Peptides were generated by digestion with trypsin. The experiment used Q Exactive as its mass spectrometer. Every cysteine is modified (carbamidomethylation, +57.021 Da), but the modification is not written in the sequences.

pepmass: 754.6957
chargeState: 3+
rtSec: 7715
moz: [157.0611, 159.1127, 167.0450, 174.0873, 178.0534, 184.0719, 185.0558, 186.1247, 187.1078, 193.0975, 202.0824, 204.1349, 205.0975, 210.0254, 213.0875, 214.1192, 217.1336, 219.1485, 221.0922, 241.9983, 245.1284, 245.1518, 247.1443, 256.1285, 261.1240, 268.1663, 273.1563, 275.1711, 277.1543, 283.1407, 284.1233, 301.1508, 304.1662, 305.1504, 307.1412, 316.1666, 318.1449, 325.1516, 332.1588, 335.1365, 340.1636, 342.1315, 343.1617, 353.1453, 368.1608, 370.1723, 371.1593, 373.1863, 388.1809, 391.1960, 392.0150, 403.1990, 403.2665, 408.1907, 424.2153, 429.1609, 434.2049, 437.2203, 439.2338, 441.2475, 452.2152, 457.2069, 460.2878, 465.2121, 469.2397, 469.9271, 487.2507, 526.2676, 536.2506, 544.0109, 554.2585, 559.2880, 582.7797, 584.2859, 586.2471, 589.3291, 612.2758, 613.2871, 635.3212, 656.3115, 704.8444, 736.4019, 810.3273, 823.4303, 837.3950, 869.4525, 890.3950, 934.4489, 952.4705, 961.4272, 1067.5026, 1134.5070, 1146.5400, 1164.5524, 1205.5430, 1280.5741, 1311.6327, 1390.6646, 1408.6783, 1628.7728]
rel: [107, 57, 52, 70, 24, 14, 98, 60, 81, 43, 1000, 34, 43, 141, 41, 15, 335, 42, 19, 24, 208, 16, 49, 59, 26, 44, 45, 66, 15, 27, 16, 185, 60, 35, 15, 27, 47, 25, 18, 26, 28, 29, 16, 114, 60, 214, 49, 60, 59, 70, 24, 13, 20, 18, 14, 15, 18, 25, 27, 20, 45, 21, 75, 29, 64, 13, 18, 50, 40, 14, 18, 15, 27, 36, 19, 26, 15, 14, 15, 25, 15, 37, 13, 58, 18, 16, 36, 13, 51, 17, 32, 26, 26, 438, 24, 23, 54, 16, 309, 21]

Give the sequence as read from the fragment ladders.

The neutral mass is 2261.065 Da for the 3+ precursor at m/z 754.6957.

Here is the y series, read from the C-terminus and starting from water plus a proton (19.018):
y2 204.1349: +185.1171 = a gap that could be G + K
y3 275.1711: +71.0362 = A
y4 403.2665: +128.0954 = K
y5 460.2878: +57.0213 = G
y6 589.3291: +129.0413 = E
y7 736.4019: +147.0728 = F
y8 823.4303: +87.0284 = S
y9 952.4705: +129.0402 = E
y10 1067.5026: +115.0321 = D
y11 1164.5524: +97.0498 = P
y12 1311.6327: +147.0803 = F
y13 1408.6783: +97.0456 = P
y15 1628.7728: +220.0945 = a gap that could be G + Y
From the end of the y ladder to the whole peptide (MH+): 633.30 = a gap, not read here

b series, reading in from the N-terminus, initial value a proton (1.007):
b2 202.0824: +201.0751 = a gap that could be N + S
b3 301.1508: +99.0684 = V
b4 388.1809: +87.0301 = S
b5 487.2507: +99.0698 = V

b 487.2507 plus y 1628.7728 differs from the neutral mass plus two protons by 147.06 = F

From these steps alone: (201.0751 Da)VSVF(220.0945 Da)PFPDESFEGKA(185.1171 Da).

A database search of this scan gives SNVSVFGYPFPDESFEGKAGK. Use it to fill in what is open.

201.0751 = SN (calculated 201.075)
220.0945 = GY (calculated 220.085)
185.1171 = GK (calculated 185.116)
Whole peptide: calculated 2261.064 Da, measured 2261.065.

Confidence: 99%
Ions assigned: y2 +GK (204.1349), y3 +A (275.1711), y4 +K (403.2665), y5 +G (460.2878), y6 +E (589.3291), y7 +F (736.4019), y8 +S (823.4303), y9 +E (952.4705), y10 +D (1067.5026), y11 +P (1164.5524), y11^2+ (582.7797), y12 +F (1311.6327), y12^2+ (656.3115), y13 +P (1408.6783), y13^2+ (704.8444), y15 +GY (1628.7728), b2 +SN (202.0824), b3 +V (301.1508), b4 +S (388.1809), b5 +V (487.2507), y2-H2O (186.1247), y2-NH3 (187.1078), y11-H2O (1146.5400), y13-H2O (1390.6646), b2-H2O (184.0719), b2-NH3 (185.0558), b3-H2O (283.1407), b3-NH3 (284.1233), b4-H2O (370.1723), b4-NH3 (371.1593), b5-H2O (469.2397), a2 (174.0873), a3 (273.1563), internal-GY-CO (193.0975), internal-FG (205.0975), internal-PD (213.0875), internal-NV (214.1192), internal-PF-CO (217.1336), internal-VF-CO (219.1485), internal-GY (221.0922), internal-PF (245.1284), internal-VF (247.1443), internal-YP (261.1240), internal-VFG (304.1662), internal-GYP (318.1449), internal-PDE (342.1315), internal-FGY (368.1608), internal-SVFG (391.1960), internal-YPF (408.1907), internal-PDES (429.1609), internal-PFPD (457.2069), internal-FGYP (465.2121), internal-PFPDE (586.2471)